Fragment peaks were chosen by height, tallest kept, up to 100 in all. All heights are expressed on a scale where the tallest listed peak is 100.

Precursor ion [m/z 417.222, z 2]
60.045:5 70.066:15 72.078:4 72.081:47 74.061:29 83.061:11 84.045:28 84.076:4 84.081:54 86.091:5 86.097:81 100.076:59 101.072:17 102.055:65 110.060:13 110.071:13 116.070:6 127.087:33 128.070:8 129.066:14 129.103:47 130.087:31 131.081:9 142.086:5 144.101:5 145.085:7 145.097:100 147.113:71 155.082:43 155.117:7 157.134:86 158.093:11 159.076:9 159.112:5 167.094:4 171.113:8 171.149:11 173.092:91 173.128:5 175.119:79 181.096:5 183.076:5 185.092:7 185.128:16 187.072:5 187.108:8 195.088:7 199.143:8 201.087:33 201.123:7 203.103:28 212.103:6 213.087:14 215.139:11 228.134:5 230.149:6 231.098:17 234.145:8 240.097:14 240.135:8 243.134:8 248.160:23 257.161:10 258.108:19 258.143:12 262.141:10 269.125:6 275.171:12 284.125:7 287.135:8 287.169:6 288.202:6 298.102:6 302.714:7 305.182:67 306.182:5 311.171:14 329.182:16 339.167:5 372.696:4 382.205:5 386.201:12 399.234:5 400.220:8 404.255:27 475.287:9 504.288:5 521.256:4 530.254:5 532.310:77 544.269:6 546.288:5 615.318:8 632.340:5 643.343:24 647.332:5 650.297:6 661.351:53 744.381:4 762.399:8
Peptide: ATEGAVGTK, probability 99%
Modified residues: none
Explained intensity: 52%
Bond coverage: 8 of 8
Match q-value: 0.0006
Protein: Nose resistant to fluoxetine protein 6 (nrf-6, Q09225)
Residues: 275-283
Observed mass: 832.429 Da
Order taken from the database: none
Peak assignments:
147.11: y1
248.16: y2
305.18: y3
404.26: y4
475.29: y5
532.31: y6
661.35: y7
762.40: y8
173.09: b2
129.10: y1-H2O
130.09: y1-NH3
230.15: y2-H2O
287.17: y3-H2O
258.14: y6-NH3++
643.34: y7-H2O
372.70: y8-H2O++
155.08: b2-H2O
284.13: b3-H2O
145.10: a2
228.13: int GAV
240.10: int EGA-H2O
258.11: int EGA
329.18: int AVGT
72.08: imm. V
74.06: imm. T
84.05: imm. E-H2O
84.08: imm. K-NH3
102.06: imm. E

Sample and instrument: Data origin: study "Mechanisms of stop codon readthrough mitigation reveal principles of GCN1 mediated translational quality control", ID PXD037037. The study covers Caenorhabditis elegans and Homo sapiens. Protein digestion was performed with trypsin. Spectra were recorded on Q Exactive HF using HCD fragmentation.